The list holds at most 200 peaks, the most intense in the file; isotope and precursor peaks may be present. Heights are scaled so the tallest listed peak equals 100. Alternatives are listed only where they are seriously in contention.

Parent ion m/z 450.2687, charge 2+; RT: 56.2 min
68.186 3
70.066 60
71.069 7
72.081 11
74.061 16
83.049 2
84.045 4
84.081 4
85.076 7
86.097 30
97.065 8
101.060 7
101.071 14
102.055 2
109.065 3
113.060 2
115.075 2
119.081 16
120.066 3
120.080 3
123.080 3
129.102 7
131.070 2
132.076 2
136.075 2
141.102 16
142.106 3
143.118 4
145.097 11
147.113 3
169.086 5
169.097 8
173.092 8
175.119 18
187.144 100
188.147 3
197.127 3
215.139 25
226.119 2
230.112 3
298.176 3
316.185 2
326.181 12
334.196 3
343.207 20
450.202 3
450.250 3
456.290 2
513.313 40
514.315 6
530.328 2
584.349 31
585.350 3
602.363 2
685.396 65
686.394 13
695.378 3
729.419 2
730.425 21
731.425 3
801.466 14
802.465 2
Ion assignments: 187.144 a2; 685.396 y7; 70.066 imm P; 513.313 y5; 584.349 y6; 86.097 imm L/I; 215.139 b2; 343.207 y3; 175.119 y1; 141.102 int PA-CO; 74.061 a1; 686.394 y7 isotope; 326.181 y3-NH3; 145.097 int TA-CO; 169.097 int PA; 173.092 int TA; 71.069 imm P isotope; 514.315 y5 isotope; 197.127 b2-H2O; 298.176 b3-H2O; 188.147 a2 isotope; 585.350 y6 isotope; 334.196 y7-H2O++; 142.106 int PA-CO isotope; 230.112 int TAG; 316.185 b3; 456.290 y4
Ranking: {"TLTAGLPAR": "secure, 99%"}
PTMs: none
Backbone bonds with an ion: 6 of 8
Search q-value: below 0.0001
Organism: Chlamydomonas reinhardtii
Order not shown by the fragments: T1-L2, P7-A8

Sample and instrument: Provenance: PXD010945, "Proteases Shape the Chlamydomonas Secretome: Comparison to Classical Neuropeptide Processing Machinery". Derived from Chlamydomonas reinhardtii. Recorded for this sample: material: soluble secretome of mating gametes; extract: SDS-PAGE gel slice, tryptic digest. Digestion was done with trypsin. Data acquired on Orbitrap Fusion.